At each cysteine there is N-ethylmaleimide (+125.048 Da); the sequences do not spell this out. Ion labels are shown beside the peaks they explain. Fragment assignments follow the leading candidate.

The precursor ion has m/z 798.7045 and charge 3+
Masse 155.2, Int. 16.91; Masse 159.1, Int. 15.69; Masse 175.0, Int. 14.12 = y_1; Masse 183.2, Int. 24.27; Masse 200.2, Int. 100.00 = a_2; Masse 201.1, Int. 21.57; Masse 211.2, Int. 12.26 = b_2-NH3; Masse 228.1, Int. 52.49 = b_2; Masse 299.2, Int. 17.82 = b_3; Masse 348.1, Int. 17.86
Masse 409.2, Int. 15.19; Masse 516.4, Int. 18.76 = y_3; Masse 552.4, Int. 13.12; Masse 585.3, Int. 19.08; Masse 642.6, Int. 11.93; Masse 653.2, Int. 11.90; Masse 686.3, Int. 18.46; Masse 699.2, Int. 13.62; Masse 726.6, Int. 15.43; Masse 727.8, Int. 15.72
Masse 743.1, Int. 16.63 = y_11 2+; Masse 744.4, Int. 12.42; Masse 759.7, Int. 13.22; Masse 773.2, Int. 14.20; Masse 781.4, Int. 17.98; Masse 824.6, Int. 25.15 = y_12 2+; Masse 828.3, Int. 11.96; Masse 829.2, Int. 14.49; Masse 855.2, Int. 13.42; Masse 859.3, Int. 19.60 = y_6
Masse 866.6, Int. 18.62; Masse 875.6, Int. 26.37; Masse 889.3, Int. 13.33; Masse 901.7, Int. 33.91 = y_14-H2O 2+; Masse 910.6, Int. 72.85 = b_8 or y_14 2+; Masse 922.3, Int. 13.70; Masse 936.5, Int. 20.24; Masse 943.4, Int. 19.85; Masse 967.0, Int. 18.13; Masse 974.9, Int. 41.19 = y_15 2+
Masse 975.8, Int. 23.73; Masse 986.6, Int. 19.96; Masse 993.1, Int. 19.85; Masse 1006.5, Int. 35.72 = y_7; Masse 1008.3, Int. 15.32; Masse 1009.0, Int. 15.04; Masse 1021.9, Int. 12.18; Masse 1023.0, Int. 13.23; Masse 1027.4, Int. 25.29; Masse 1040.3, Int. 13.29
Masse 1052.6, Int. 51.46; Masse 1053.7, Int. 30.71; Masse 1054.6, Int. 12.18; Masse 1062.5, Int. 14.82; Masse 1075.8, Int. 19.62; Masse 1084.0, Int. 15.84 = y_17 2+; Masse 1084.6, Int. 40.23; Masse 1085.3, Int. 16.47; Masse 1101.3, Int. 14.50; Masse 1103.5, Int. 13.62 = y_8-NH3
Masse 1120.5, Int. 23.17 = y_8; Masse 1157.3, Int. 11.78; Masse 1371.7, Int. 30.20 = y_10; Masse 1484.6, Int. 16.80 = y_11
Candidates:
* NLAM[Oxidation]EATYINHNFSQQCLR, 99%
Modified residues: oxidation on M4
Theoretical neutral mass: 2393.0893 Da
Precursor error: +1.0 ppm
Share of listed intensity explained: 40%
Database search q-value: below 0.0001
Observed mass: 2393.092 Da

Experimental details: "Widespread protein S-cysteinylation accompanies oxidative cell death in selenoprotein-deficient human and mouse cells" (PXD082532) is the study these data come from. Species in the dataset: Homo sapiens and Mus musculus. Sample details: extract: in-gel tryptic digest. The protease used was trypsin. Acquired on Orbitrap Fusion Lumos with HCD. Fragment tolerance: 0.5 m/z.